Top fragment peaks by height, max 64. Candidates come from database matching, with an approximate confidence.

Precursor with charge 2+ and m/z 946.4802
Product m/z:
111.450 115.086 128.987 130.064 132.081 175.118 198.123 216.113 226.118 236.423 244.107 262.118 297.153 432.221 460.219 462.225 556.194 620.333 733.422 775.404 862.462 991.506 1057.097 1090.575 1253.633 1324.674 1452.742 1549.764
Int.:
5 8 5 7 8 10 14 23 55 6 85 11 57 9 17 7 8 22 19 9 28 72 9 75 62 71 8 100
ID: GWVPQAYVEEISSLSAR [99%]
Molecular formula: C85H130N22O27 | Bonds covered: 11 of 16 | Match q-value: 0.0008 | Order taken from the database: G1-W2, S12-A16
Peak annotations:
  175.118 y1
  198.123 PQ-28 internal
  216.113 a2
  226.118 PQ internal
  244.107 b2
  297.153 PQA internal
  460.219 PQAY internal
  620.333 y6
  733.422 y7
  775.404 y14^2+
  862.462 y8
  991.506 y9
  1090.575 y10
  1253.633 y11
  1324.674 y12
  1452.742 y13
  1549.764 y14

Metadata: Sample conditions: material: cells. Digestion of the proteins employed trypsin. The spectra were recorded on Orbitrap Fusion Lumos.